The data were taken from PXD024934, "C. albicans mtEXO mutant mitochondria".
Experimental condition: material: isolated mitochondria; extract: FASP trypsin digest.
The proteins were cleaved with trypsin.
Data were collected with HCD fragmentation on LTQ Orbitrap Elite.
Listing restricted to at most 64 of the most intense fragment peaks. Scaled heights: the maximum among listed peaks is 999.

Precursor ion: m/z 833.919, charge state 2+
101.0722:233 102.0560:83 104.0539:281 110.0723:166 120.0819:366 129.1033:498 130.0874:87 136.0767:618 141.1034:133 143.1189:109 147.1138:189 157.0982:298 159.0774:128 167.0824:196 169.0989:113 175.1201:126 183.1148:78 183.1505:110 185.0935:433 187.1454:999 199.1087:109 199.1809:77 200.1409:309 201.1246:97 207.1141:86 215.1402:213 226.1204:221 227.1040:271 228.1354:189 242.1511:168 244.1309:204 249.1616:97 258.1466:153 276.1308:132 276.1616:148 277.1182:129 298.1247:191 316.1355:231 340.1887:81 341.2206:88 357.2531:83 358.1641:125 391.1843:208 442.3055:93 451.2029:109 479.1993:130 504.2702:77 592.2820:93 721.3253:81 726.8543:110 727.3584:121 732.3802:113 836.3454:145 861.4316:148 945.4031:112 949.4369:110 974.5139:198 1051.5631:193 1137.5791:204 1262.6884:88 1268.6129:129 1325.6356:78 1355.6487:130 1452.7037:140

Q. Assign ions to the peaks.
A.
m/z 391.1843: y3 +DKE
m/z 504.2702: y4 +I
m/z 732.3802: y6 +DL
m/z 861.4316: y7 +E
m/z 974.5139: y8 +L
m/z 1137.5791: y9 +Y
m/z 1268.6129: y10 +M
m/z 1355.6487: y11 +S
m/z 1452.7037: y12 +P
m/z 726.8543: y12^2
m/z 215.1402: b2 +TL
m/z 258.1466: y2-18
m/z 187.1454: a2
m/z 298.1247: int(PSM-18)
m/z 316.1355: int(PSM)
m/z 358.1641: int(LED)
m/z 479.1993: int(PSMY)
m/z 592.2820: int(PSMYL)
m/z 721.3253: int(PSMYLE)
m/z 102.0560: imm. E
m/z 104.0539: imm. M
m/z 136.0767: imm. Y
m/z 727.3584: y12^2 13C

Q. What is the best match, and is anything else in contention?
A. TLPSMYLEDLIDKE 99%

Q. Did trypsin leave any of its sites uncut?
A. Uncut after K13; total 1.

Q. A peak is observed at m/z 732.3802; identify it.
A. The ion at m/z 732.3802 is y6, corresponding to the last 6 residues (DLIDKE), charge 1+.

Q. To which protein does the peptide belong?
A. Vacuolar membrane protein (CAALFM_C205040CA, A0A1D8PH92), residues 275 to 288.

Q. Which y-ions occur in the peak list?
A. y3, y4, y6, y7, y8, y9, y10, y11 and y12.